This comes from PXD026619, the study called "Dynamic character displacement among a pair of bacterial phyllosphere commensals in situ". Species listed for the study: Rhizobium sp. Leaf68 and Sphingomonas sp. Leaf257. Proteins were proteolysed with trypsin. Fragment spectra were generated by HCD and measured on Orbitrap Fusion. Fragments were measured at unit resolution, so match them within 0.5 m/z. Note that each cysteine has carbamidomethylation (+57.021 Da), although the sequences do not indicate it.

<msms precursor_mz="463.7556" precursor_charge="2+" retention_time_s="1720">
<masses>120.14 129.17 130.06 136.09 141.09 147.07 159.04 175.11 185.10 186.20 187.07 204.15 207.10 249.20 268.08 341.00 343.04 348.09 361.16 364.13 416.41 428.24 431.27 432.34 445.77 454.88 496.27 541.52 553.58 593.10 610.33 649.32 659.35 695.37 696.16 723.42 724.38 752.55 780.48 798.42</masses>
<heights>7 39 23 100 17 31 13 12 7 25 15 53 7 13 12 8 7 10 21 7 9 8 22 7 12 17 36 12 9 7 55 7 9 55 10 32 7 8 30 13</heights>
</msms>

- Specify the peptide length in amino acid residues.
  A total of 9 residues.

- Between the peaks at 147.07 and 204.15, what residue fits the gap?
  The gap comes to 57.08. The residue that fits is glycine (G), residue mass 57.02.

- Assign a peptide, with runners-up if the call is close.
  [Gln->pyro-Glu]-QRLDGGIGK
Conf.: confident
Competing matches: none close

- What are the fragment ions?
  129.17: y(1)-H2O, 147.07: y(1), 186.20: y(2)-H2O, 204.15: y(2), 268.08: b(2), 364.13: b(3)-NH3, 431.27: y(5), 432.34: y(5) M+1, 454.88: prec-H2O^2, 496.27: b(4), 610.33: b(6), 659.35: y(7), 723.42: b(7), 724.38: b(7) M+1, 780.48: b(8), 798.42: y(8)-NH3

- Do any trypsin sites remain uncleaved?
  1 found, after R2.

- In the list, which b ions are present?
  b2, b4, b6, b7 and b8.